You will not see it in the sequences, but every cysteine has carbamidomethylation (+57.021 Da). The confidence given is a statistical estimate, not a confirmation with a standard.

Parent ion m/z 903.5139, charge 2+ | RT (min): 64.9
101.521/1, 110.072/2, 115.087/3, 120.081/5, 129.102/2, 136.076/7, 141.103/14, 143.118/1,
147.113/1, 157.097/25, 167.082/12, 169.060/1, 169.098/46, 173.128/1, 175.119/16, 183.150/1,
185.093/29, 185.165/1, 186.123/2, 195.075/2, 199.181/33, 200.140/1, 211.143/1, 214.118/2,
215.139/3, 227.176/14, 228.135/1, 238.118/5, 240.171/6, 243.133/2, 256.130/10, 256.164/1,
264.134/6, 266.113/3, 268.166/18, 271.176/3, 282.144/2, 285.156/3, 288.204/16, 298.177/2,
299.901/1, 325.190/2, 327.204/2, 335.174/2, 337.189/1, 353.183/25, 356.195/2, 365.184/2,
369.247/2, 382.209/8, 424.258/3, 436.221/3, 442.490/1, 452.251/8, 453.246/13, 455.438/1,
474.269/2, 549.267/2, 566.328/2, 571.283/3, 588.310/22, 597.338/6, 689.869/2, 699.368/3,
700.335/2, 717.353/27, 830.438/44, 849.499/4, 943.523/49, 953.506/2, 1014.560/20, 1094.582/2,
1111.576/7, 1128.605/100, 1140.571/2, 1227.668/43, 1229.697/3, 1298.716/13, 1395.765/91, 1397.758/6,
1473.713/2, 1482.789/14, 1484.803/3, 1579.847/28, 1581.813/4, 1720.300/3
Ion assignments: 175.119: y1 +R; 288.204: y2 +L; 474.269: y4 +GE; 588.310: y5 +N; 717.353: y6 +E; 830.438: y7 +L; 943.523: y8 +L; 1014.560: y9 +A; 1128.605: y10 +N; 1227.668: y11 +V; 1298.716: y12 +A; 1395.765: y13 +P; 1482.789: y14 +S; 1579.847: y15 +P; 227.176: b2 +IL; 271.176: y2-NH3; 571.283: y5-NH3; 700.335: y6-NH3; 1111.576: y10-NH3; 689.869: y13-NH3++; 199.181: a2; 141.103: PA-CO internal; 157.097: PS-CO internal; 167.082: PS-H2O internal; 169.098: PA internal; 183.150: LP-CO internal; 185.093: PS internal; 186.123: VN-CO internal; 211.143: LP internal; 214.118: VN internal; 215.139: LE-CO internal; 238.118: SPA-H2O internal; 243.133: LE internal; 256.130: SPA internal; 264.134: PSP-H2O internal; 268.166: PAV internal; 282.144: PSP internal; 285.156: AVN internal; 298.177: LPS internal; 353.183: PSPA internal; 356.195: AVNA internal; 382.209: PAVN internal; 452.251: PSPAV internal; 453.246: PAVNA internal; 566.328: PAVNAL internal
Top candidate: ILPSPAVNALLENGELR [very high]
Error: +4.7 ppm
Intensity explained: 88%
Source protein: Uncharacterized protein (FUT82_07795, A0A0B7GPS7)
Residues: 37-53
Order not fixed by the main ion series: G14-E15

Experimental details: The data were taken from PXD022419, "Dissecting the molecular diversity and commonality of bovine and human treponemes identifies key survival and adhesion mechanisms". The peptides come from proteins digested with trypsin. The instrument was Q Exactive.